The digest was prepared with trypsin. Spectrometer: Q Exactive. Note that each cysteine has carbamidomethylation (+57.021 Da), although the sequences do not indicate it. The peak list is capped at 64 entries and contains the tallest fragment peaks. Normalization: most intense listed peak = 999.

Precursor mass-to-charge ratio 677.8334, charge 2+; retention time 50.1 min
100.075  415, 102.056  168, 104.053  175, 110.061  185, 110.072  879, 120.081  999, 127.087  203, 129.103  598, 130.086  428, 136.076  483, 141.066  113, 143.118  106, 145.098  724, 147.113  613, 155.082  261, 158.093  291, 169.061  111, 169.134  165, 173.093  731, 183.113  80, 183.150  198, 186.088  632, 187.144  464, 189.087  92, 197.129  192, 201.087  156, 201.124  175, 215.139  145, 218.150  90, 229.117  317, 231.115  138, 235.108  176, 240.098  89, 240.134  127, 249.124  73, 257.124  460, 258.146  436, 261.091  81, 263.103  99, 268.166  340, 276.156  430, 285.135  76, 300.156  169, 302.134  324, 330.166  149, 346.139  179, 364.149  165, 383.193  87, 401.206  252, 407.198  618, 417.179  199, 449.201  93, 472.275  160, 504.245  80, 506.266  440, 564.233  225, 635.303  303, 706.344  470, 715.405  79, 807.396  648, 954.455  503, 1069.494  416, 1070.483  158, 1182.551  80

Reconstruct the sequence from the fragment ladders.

The precursor sits at m/z 677.8334 with charge 2+, so the neutral mass is 1353.652 Da.

y series, read from the C-terminus, beginning at water plus a proton (19.018):
y1 147.113: +128.095 = K
y2 276.156: +129.043 = E
y3 407.198: +131.042 = M
y4 506.266: +99.068 = V
y5 635.303: +129.037 = E
y6 706.344: +71.041 = A
y7 807.396: +101.052 = T
y8 954.455: +147.059 = F
y9 1069.494: +115.039 = D
From the last y ion to the intact peptide (MH+): 285.17 = a gap (could be V + W, in either order)

b ions: N-terminus first, starting mass one proton (1.007):
b2 173.093: +172.086 = a gap (could be A + T, in either order)
b4 401.206: +228.113 = a gap (could be D + L/I, or E + V, or M + P, in either order)

The complement of y 1069.494 lies 113.08 from b 173.093: L/I

Result: (172.086 Da)LDFTAEVMEK, incomplete where a mass is shown. Any L could be I.

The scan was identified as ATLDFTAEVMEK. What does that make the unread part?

- AT: calculated 172.085, observed 172.086
Peptide mass: 1353.649 Da (calculated).

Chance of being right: 99%
Fragment ions: Imm-E = 102.06; Imm-M = 104.05; Imm-F = 120.08; y1-18 = 129.10; y1-17 = 130.09; a2 = 145.10; y1 = 147.11; b2-18 = 155.08; b2 = 173.09; int(TL-28) = 187.14; int(TL-18) = 197.13; int(AE) = 201.09; int(LD-28) = 201.12; int(TL) = 215.14; int(LD) = 229.12; int(VM) = 231.12; int(DF-28) = 235.11; int(FT) = 249.12; y2-18 = 258.15; int(ME) = 261.09; int(DF) = 263.10; b3-18 = 268.17; y2 = 276.16; int(AEV) = 300.16; int(TAE) = 302.13; int(TLD) = 330.17; int(DFT-18) = 346.14; int(DFT) = 364.15; b4-18 = 383.19; b4 = 401.21; y3 = 407.20; y4 = 506.27; y5 = 635.30; y6 = 706.34; y7 = 807.40; y8 = 954.46; y9 = 1069.49